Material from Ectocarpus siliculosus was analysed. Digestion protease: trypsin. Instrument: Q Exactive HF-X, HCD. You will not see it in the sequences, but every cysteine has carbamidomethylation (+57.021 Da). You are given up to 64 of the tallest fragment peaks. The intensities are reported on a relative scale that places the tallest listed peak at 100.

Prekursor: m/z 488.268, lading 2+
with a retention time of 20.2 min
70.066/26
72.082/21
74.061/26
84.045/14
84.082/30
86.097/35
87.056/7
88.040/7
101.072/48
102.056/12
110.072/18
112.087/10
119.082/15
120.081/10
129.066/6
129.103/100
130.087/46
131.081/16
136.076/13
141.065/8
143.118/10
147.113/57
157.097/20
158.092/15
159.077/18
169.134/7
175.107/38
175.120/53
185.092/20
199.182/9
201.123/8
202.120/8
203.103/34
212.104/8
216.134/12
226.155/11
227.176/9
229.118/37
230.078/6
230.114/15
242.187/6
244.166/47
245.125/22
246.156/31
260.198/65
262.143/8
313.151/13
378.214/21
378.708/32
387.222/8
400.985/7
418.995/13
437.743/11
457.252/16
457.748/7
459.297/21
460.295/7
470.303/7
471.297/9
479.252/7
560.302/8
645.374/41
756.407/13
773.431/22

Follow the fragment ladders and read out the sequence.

The precursor ion (m/z 488.268, charge 2+) has a neutral mass of 974.521 Da.

y fragments, read from the C-terminus, starting with one water and one proton (19.018):
y1 147.113: +128.095 = K
y2 244.166: +97.053 = P
y4 459.297: +215.131 = perhaps K + S (order unknown)
y5 645.374: +186.077 = W
y6 773.431: +128.057 = Q
Subtract the last y ion from the whole peptide (MH+): 202.10 = a mass that would fit T + T

What the steps support is <202.10>QW<215.131>PK; they leave the rest open.

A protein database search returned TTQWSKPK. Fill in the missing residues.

- TT: calculated 202.095, observed 202.10
- SK: calculated 215.127, observed 215.131
Calculated mass 974.519 Da; observed 974.521 Da.

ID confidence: 0.99
What each peak is: 147.113 -> y1, 244.166 -> y2, 459.297 -> y4, 645.374 -> y5, 773.431 -> y6, 387.222 -> y6^2+, 437.743 -> y7^2+, 203.103 -> b2, 129.103 -> y1-H2O, 130.087 -> y1-NH3, 226.155 -> y2-H2O, 756.407 -> y6-NH3, 378.214 -> y6-H2O^2+, 378.708 -> y6-NH3^2+, 185.092 -> b2-H2O, 313.151 -> b3-H2O, 74.061 -> a1, 175.107 -> a2, 70.066 -> immonium P, 84.045 -> immonium Q-NH3, 84.082 -> immonium K-NH3, 101.072 -> immonium Q